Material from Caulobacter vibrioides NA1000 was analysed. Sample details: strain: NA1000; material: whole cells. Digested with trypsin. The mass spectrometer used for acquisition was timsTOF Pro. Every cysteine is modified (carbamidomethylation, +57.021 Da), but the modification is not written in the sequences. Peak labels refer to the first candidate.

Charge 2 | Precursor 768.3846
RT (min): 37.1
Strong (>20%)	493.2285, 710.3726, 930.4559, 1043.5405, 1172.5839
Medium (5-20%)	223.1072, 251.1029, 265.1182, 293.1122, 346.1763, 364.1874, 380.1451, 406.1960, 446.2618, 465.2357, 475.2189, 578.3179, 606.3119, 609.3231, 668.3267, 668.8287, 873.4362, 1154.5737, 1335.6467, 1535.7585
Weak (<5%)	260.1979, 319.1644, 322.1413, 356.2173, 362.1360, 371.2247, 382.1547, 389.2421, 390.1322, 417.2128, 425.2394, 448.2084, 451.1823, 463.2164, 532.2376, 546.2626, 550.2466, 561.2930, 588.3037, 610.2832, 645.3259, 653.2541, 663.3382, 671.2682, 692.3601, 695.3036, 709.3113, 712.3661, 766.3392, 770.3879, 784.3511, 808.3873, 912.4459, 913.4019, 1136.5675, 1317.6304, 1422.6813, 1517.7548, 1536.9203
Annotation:
mz,ion
223.11,internal SY-CO
251.10,internal SY
260.20,y2
265.12,internal YT
293.11,internal YE
322.14,internal GYT
346.18,b3-H2O
362.14,internal SYE-H2O
364.19,b3
380.15,internal SYE
389.24,y3
406.20,internal YEL
446.26,y4
451.18,internal TYGE
463.22,internal YELG
465.24,a4
475.22,b4-H2O
493.23,b4
578.32,a5
588.30,b5-H2O
606.31,b5
609.32,y5
645.33,b6-H2O
663.34,b6
668.33,y11(2+)
668.83,y11(2+)+i
692.36,y6-H2O
710.37,y6
808.39,b7-H2O
873.44,y7
912.45,y8-H2O
930.46,y8
1043.54,y9
1154.57,y10-H2O
1172.58,y10
1317.63,y11-H2O
1335.65,y11
1422.68,y12
1535.76,precursor
Candidate: LSYELGYTYGELK - almost certain, 99%
PTMs: none
Calculated monoisotopic mass: 1534.7555 Da
Matched intensity: 89%
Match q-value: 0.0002
Protein: TonB-dependent outer membrane receptor ChvT (chvT, A0A0H3CCA6)
Location: 511-523
Protein's organism: Caulobacter vibrioides
Measured neutral mass: 1534.755 Da
Peptide ends: one end was not made by the enzyme